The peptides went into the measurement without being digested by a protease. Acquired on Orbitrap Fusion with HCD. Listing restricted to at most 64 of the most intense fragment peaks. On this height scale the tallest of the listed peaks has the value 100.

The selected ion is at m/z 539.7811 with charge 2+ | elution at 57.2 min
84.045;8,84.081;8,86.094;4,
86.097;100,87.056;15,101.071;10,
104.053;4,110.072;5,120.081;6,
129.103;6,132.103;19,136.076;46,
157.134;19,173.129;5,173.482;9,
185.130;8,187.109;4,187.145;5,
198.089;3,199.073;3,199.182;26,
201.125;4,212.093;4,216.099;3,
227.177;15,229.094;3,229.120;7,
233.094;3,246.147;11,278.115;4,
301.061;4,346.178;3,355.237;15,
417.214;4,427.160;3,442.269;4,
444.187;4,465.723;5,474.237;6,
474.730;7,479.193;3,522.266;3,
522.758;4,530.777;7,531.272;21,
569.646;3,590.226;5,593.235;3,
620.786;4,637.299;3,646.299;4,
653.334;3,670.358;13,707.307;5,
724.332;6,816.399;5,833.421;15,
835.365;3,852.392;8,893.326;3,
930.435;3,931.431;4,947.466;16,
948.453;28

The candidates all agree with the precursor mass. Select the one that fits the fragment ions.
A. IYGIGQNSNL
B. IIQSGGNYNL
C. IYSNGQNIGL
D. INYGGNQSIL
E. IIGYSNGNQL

Option: B; peptide: IIQSGGNYNL. Match counts for b and y ions: 4 for A, 11 for B, 2 for C, 2 for D and 4 for E.

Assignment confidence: 99%
Fragment assignments:
immonium Q-NH3: 84.05
immonium L/I: 86.10
immonium N: 87.06
immonium Q: 101.07
y1: 132.10
immonium Y: 136.08
internal-QS-H2O: 198.09
a2: 199.18
internal-QS: 216.10
b2: 227.18
internal-GGN: 229.09
y2-NH3: 229.12
y2: 246.15
internal-NY: 278.12
b3: 355.24
b4: 442.27
prec-H2O++: 530.78
prec-NH3++: 531.27
y6: 637.30
b7-NH3: 653.33
b7: 670.36
y7-NH3: 707.31
y7: 724.33
b8-NH3: 816.40
b8: 833.42
y8-NH3: 835.37
y8: 852.39
b9-NH3: 930.44
b9-NH3 M+1: 931.43
b9: 947.47
y9-NH3: 948.45